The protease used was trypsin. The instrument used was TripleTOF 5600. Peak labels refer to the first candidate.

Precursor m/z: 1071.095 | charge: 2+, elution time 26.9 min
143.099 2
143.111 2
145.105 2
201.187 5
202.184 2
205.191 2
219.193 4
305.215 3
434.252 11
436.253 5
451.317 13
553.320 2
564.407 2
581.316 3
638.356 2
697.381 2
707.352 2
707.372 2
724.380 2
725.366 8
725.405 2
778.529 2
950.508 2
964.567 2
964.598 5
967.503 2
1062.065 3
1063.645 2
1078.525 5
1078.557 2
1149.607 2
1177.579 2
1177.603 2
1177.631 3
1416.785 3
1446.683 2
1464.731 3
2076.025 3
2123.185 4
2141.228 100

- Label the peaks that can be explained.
  451.317 y1; 434.252 b1; 725.366 b4; 964.598 y6; 581.316 b2; 1416.785 y10; 305.215 intact tag; 1062.065 precursor-H2O^2; 1464.731 b11; 564.407 y2; 707.372 b4-H2O; 638.356 b3; 778.529 y4; 1149.607 a8; 553.320 a2; 950.508 b6; 697.381 a4; 1078.557 b7; 1177.603 b8; 1063.645 y7; 1446.683 b11-H2O

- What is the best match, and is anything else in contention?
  {"[iTRAQ8plex]-EFGSPQQVGETLIK[iTRAQ8plex]": "almost certain, 99%"}

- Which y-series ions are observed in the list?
  y1, y2, y4, y6, y7 and y10.

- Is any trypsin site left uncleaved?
  Missed cleavages: none.

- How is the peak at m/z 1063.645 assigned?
  The ion y7 gives the peak at m/z 1063.645; it corresponds to the last 7 residues (VGETLIK), charge 1+.